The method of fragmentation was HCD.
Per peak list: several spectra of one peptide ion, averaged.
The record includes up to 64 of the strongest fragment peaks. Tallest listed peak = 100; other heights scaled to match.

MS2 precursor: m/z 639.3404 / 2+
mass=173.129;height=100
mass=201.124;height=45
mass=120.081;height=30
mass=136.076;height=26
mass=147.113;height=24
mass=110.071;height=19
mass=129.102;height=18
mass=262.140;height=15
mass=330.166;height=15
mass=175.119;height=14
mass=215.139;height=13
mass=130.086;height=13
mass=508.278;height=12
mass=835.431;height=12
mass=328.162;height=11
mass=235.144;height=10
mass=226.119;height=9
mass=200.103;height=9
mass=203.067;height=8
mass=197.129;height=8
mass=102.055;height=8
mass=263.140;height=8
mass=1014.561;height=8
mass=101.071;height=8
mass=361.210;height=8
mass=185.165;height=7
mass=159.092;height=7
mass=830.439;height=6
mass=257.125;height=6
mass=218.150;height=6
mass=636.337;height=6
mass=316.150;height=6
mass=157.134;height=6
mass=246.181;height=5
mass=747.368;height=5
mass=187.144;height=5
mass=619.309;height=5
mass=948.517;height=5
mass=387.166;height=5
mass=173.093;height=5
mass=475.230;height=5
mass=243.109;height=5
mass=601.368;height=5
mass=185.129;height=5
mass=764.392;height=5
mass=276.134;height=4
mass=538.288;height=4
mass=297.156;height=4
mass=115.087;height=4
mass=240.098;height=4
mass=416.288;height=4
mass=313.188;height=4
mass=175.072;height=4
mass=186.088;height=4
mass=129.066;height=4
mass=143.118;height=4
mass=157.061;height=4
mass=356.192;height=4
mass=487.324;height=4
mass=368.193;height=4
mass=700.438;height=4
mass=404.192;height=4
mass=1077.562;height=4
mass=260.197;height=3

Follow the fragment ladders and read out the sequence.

The precursor, m/z 639.3404 with charge state 2+, has neutral mass 1276.666 Da.

y ladder as read from the C-terminus, with water plus a proton (19.018) as the base:
y1 147.113: +128.095 = K
y2 262.140: +115.027 = D
y3 361.210: +99.070 = V
y4 508.278: +147.068 = F
y5 636.337: +128.059 = Q
y6 764.392: +128.055 = Q
y7 835.431: +71.039 = A
y8 948.517: +113.086 = L/I
y9 1077.562: +129.045 = E
Subtracting the last y ion from MH+: 200.11 = a gap that could be L/I + S, or T + V

b series from the N-terminal end, starting value H+ (1.007):
b2 201.124: +200.117 = a gap that could be L/I + S, or T + V
b3 330.166: +129.042 = E

These steps get as far as <gap 200.117>ELAQQFVDK, leaving the gaps open. L = Leu or Ile.

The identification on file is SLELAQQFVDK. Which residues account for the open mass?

Gap 200.117 -> SL (200.116)
Total: 1276.666 Da calculated, 1276.666 Da from the precursor.

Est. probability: 0.99
Peak assignments: 173.129 a2, 201.124 b2, 120.081 immonium F, 147.113 y1, 129.102 y1-H2O, 262.140 y2, 330.166 b3, 130.086 y1-NH3, 508.278 y4, 835.431 y7, 328.162 internal-AQQ, 200.103 internal-AQ, 102.055 immonium E, 101.071 immonium Q, 361.210 y3, 257.125 internal-QQ, 636.337 y5, 157.134 internal-LA-CO, 747.368 y6-NH3, 619.309 y5-NH3, 948.517 y8, 475.230 internal-AQQF, 185.129 internal-LA, 764.392 y6, 276.134 internal-QF, 313.188 internal-LAQ, 404.192 internal-QQF, 1077.562 y9